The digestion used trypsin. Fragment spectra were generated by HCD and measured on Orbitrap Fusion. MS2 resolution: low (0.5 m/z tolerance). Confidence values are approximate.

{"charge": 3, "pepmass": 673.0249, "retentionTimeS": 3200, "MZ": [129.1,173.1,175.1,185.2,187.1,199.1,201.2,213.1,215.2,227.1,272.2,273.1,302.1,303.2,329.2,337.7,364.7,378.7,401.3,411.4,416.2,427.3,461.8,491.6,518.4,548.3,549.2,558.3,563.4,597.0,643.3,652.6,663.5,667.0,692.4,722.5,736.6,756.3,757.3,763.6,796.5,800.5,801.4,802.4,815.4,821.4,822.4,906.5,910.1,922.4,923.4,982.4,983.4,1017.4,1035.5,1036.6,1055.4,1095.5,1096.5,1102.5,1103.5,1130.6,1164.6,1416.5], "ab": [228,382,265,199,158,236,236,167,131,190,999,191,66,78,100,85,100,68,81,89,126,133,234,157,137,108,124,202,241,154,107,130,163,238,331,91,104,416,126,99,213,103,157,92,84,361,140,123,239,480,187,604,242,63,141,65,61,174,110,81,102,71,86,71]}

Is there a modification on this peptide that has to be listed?
No reportable modification.

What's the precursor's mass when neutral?
2016.053 Da, from (m/z − 1.00728) × 3.

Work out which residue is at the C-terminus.
It is arginine (R).

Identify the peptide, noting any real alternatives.
VEERELPELTEEFIKR
Certainty: near certain

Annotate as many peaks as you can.
  982.4 b8
  922.4 y7
  756.3 b6
  821.4 y6
  692.4 y5
  175.1 y1
  983.4 b8 13C
  563.4 y4
  667.0 precursor-H2O 3+
  461.8 y7 2+
  923.4 y7 13C
  1095.5 b9
  663.5 b11 2+
  491.6 b8 2+
  801.4 b13 2+
  597.0 y14 3+
  1035.5 y8
  822.4 y6 13C
  518.4 y8 2+
  427.3 b7 2+
  757.3 b6 13C
  416.2 y3
  1096.5 b9 13C
  548.3 b9 2+
  643.3 b5
  411.4 y6 2+
  1164.6 y9
  303.2 y2
  378.7 b6 2+
  1036.6 y8 13C
  1017.4 y8-H2O